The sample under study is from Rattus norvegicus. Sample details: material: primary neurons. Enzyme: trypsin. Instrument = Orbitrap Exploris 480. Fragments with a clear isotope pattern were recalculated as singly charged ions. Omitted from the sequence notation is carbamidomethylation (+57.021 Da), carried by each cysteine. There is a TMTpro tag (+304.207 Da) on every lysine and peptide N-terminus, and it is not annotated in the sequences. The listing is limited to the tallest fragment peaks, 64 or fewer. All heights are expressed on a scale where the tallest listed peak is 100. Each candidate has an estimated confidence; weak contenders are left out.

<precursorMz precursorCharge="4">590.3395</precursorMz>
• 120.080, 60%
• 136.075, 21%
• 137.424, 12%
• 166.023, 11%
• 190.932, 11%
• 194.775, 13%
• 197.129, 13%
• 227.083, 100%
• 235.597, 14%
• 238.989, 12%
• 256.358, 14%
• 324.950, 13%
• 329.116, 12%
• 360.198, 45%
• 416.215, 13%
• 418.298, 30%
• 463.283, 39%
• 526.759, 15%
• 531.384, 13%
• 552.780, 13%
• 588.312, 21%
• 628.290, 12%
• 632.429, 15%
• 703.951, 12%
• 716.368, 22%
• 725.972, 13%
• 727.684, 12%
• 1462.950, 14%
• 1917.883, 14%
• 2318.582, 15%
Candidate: ILTATVDNANVLLQIDNAR
Confidence: 90%
Modifications: only the fixed ones | Elemental formula: C96[13C]7H177N27[15N]2O33 | Monoisotopic mass: 2357.3239 Da | Mass error: +2.1 ppm | Share of listed intensity explained: 23% | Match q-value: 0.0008 | Taxon: Homo sapiens | Order not shown by the fragments: A4-L13, I15-D16, N17-R19
Assigned peaks: {"y3": 360.20, "y5": 588.31, "y6": 716.37, "b1": 418.30, "b2": 531.38, "b3": 632.43}